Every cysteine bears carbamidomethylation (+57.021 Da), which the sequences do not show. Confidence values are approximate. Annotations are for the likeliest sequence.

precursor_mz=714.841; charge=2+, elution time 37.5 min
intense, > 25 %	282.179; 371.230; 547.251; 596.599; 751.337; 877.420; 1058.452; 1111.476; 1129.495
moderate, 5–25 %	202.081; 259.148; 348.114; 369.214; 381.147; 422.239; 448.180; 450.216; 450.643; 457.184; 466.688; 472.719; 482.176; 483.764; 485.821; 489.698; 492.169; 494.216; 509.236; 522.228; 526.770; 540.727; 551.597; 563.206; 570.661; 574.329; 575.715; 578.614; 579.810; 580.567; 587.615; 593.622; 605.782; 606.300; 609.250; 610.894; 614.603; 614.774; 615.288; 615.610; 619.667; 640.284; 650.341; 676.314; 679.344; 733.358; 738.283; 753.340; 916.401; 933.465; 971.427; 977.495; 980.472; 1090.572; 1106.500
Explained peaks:
y4+	450.216
y7+	751.337
y9+	971.427
y10+	1058.452
y11+	1129.495
y12++	614.774
b4+	371.230
y11-H2O+	1111.476
y12-H2O++	605.782
b3-H2O+	282.179
Potential peptides:
  LSVASGYSDVTDSK (prob. 90%)
Calculated monoisotopic mass: 1427.6780 Da; Share of listed intensity explained: 37%; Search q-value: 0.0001; Protein: E3 ubiquitin-protein ligase (DTX2, A0A3Q1MNG7); Taxon: Bos taurus; Observed mass: 1427.667 Da

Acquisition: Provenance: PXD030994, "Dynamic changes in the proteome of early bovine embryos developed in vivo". Taxonomy: Bos taurus. The study follows proteome changes across preimplantation development of bovine embryos produced in vivo in superovulated, inseminated donor cows. Pools of embryos at successive stages (8-12 cell, morula, compact morula, blastocyst in these runs) were compared by label-free spectral counting, with pairwise comparisons between consecutive stages. Digested with trypsin. Acquisition was done on timsTOF Pro.